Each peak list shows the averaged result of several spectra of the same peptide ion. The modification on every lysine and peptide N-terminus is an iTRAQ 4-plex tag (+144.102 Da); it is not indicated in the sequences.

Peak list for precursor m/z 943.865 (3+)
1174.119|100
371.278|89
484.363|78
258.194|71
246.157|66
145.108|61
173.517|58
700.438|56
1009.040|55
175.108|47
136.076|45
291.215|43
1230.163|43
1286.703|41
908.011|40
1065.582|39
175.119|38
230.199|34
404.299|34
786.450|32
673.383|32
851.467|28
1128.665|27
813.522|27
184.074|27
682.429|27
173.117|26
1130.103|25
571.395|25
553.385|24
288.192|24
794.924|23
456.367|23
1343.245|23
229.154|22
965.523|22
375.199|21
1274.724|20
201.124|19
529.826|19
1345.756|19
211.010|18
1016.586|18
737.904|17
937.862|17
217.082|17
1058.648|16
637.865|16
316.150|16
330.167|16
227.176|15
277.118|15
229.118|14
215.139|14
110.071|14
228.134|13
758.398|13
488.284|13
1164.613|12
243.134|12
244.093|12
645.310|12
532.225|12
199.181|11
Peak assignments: 175.119 (y1) | 246.157 (y2) | 375.199 (y3) | 488.284 (y4) | 786.450 (y7) | 1058.648 (y8) | 529.826 (y8++) | 1274.724 (y10) | 637.865 (y10++) | 1345.756 (y11) | 673.383 (y11++) | 737.904 (y12++) | 794.924 (y13++) | 851.467 (y14++) | 908.011 (y15++) | 965.523 (y16++) | 1009.040 (y17++) | 1065.582 (y18++) | 1130.103 (y19++) | 1230.163 (y21++) | 1286.703 (y22++) | 258.194 (b1) | 371.278 (b2) | 484.363 (b3) | 571.395 (b4) | 700.438 (b5) | 813.522 (b6) | 1128.665 (b9) | 1164.613 (y20-H2O++) | 553.385 (b4-H2O) | 682.429 (b5-H2O) | 230.199 (a1) | 456.367 (a3) | 937.862 (p-H2O+++) | 199.181 (int(LL-CO)) | 201.124 (int(LS)) | 215.139 (int(EI-CO)) | 217.082 (int(SE)) | 227.176 (int(LL)) | 228.134 (int(LN)) | 229.118 (int(DI)) | 243.134 (int(EI)) | 244.093 (int(NE)) | 316.150 (int(ISD)) | 330.167 (int(LSE)) | 145.108 (tag ion)
Ranked matches:
1. ILLSEISDILNEASEKGQLLEAR | 99%
Mods: only the fixed ones
Chemical formula: C118[13C]6H213N31[15N]2O41
Explained intensity: 71%
Bonds covered: 19 of 22
Order not shown by the fragments: S14-E15, G17-L19

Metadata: The sample under study is from Plasmodium falciparum. The method of fragmentation was HCD.